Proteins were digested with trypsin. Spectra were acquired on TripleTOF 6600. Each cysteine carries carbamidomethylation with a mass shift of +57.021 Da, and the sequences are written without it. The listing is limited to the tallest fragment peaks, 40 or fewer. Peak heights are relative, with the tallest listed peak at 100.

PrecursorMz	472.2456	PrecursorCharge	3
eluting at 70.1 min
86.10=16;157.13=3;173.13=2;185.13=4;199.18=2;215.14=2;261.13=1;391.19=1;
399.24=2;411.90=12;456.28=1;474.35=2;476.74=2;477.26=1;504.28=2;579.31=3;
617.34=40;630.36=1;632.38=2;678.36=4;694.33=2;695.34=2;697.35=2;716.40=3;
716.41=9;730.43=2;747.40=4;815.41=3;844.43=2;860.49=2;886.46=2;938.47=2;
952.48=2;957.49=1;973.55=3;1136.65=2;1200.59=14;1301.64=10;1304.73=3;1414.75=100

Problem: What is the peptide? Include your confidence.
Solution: LTGWAAHVFEQR
Match confidence: secure
Other candidates: none in contention

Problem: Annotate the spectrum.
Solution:
y5 678.36
y6 +H 815.41
y7 +A 886.46
y8 +A 957.49
y10 +GW 1200.59
y11 +T 1301.64
b2 +LT 215.14
imm(L/I) 86.10